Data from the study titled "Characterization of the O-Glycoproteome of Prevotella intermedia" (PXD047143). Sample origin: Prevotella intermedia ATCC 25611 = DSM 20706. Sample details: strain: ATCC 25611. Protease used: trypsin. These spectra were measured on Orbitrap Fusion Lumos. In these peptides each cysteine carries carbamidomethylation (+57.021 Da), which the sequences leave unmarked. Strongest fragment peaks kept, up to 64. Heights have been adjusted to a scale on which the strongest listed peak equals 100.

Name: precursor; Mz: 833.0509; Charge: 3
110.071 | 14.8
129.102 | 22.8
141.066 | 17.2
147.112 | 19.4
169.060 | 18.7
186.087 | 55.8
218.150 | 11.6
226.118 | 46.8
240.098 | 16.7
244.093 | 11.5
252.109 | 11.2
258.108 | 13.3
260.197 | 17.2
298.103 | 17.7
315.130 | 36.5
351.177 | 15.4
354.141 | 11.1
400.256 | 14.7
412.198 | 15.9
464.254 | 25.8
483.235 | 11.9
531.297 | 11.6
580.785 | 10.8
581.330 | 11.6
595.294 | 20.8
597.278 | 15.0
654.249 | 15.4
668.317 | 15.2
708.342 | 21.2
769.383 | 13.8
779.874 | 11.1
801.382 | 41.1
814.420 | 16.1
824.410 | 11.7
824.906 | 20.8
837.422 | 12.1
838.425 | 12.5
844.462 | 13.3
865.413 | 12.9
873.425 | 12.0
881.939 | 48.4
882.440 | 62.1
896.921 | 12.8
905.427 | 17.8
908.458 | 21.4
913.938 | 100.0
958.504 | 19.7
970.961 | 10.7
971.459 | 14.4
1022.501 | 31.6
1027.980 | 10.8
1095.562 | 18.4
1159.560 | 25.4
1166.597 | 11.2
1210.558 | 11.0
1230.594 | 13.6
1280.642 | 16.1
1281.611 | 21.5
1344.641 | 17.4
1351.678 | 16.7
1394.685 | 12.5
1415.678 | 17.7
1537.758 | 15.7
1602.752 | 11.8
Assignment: ANEQNNPQWANAHNAELMGM[+15.9949]LK
Chance of being right: 0.95
Close rivals: nothing close
Monoisotopic mass: 2496.1274 Da
Mass error: +1.4 ppm
Matched intensity: 83%
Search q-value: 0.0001
Observed mass: 2496.131 Da
Assigned peaks:
147.112 y1
260.197 y2
464.254 y4
595.294 y5
837.422 y7
908.458 y8
1022.501 y9
1159.560 y10
1230.594 y11
1344.641 y12
1415.678 y13
708.342 y13++
801.382 y14++
865.413 y15++
913.938 y16++
970.961 y17++
1027.980 y18++
186.087 b2
315.130 b3
129.102 y1-H2O
400.256 y4-CH4SO
531.297 y5-CH4SO
844.462 y8-CH4SO
958.504 y9-CH4SO
1095.562 y10-CH4SO
1166.597 y11-CH4SO
1280.642 y12-CH4SO
1351.678 y13-CH4SO
1537.758 y14-CH4SO
769.383 y14-CH4SO++
881.939 y16-CH4SO++
905.427 y16-NH3++
169.060 b2-NH3
298.103 b3-NH3
654.249 b6-NH3
226.118 int PQ
240.098 int EQ-H2O
244.093 int NE
252.109 int HN
258.108 int EQ
412.198 int PQW
483.235 int PQWA
597.278 int PQWAN
668.317 int PQWANA
110.071 imm H
838.425 y7 13C
882.440 y16-CH4SO++ 13C
971.459 y17++ 13C